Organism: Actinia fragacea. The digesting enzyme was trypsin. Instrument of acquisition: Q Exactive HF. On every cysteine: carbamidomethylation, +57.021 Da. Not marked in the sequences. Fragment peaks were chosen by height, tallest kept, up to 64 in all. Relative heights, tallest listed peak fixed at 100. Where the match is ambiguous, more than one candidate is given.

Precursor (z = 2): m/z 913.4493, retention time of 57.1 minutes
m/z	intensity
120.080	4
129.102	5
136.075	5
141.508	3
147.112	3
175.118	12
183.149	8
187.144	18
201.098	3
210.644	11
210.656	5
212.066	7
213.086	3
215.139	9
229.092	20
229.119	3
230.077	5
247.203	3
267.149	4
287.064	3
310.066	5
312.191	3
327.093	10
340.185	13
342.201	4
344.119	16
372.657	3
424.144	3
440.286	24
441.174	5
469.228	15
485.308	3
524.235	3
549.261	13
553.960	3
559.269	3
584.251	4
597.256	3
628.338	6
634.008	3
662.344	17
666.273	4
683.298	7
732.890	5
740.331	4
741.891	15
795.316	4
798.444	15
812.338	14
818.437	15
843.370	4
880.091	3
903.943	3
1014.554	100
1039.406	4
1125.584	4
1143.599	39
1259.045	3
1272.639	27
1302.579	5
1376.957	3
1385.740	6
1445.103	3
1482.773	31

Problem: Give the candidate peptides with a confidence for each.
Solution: NNDPLEEPVGVLGTTDR (prob. 0.99)

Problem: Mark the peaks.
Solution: y1 (175.118), a2 (201.098), b2-NH3 (212.066), internal DP (213.086), b2 (229.092), internal ND (230.077), b3-NH3 (327.093), internal PLE (340.185), b3 (344.119), b4-NH3 (424.144), b4 (441.174), internal PLEE (469.228), y5 (549.261), y6 (662.344), b6-NH3 (666.273), b6 (683.298), y14-H2O^2 (732.890), y14^2 (741.891), b7-NH3 (795.316), b7 (812.338), y8 (818.437), y10 (1014.554), y11-H2O (1125.584), y11 (1143.599), y12 (1272.639), y14 (1482.773)

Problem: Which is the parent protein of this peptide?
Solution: Carnitine O-acetyltransferase-like (LOC116290208, A0A6P8HKE6, Actinia tenebrosa), residues 258 to 274.

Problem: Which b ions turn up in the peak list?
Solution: b2, b3, b4, b6 and b7.

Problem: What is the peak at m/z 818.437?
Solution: Peak at m/z 818.437, assigned y8: the last 8 residues (GVLGTTDR), charge 1+.